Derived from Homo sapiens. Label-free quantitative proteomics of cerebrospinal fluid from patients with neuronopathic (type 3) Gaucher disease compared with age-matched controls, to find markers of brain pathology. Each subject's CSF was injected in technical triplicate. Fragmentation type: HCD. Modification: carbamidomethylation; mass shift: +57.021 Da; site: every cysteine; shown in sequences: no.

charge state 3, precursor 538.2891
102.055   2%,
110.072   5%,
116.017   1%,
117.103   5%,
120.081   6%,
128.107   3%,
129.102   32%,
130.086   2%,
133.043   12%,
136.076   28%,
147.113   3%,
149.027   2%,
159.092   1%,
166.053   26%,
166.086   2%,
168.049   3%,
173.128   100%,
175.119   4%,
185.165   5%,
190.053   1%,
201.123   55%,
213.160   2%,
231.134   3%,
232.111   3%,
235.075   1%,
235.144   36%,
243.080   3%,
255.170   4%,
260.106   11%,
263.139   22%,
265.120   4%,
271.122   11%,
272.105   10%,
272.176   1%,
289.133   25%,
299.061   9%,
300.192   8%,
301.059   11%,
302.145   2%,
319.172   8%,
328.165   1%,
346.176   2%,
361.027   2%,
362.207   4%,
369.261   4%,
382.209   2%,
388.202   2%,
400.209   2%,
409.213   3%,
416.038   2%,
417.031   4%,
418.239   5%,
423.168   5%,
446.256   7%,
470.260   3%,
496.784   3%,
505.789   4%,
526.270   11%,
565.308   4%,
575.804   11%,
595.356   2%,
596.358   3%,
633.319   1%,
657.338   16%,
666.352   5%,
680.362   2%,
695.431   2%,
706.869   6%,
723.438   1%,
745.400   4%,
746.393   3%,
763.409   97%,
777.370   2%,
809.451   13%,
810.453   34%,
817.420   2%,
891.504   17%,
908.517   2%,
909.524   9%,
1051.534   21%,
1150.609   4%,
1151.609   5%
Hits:
1. SLVYVCKPTFVGSR - 0.99
Modified residues: only the fixed ones | Elemental formula: C73H117N19O20S | Precursor error: +0.7 ppm | Explained intensity: 69% | Backbone bonds with an ion: 11 of 13
Matched peaks:
y1 +R 175.12
y3 +GS 319.17
y4 +V 418.24
y5 +F 565.31
y6 +T 666.35
y7 +P 763.41
y7^2+ 382.21
y8 +K 891.50
y8^2+ 446.26
y9 +C 1051.53
y9^2+ 526.27
y10 +V 1150.61
y10^2+ 575.80
y11^2+ +Y 657.34
y12^2+ +V 706.87
b2 +SL 201.12
b3 +V 300.19
y3-NH3 302.15
y7-H2O 745.40
a2 173.13
internal LV-CO 185.17
internal LV 213.16
internal VC-CO 232.11
internal VY-CO 235.14
internal VC 260.11
internal VY 263.14
internal CK 289.13
internal PTF-H2O 328.17
internal PTF 346.18
internal VYV 362.21
internal VCK 388.20
internal YVC 423.17
imm(F) 120.08
imm(C(cam)) 133.04
imm(Y) 136.08
y10 iso1 1151.61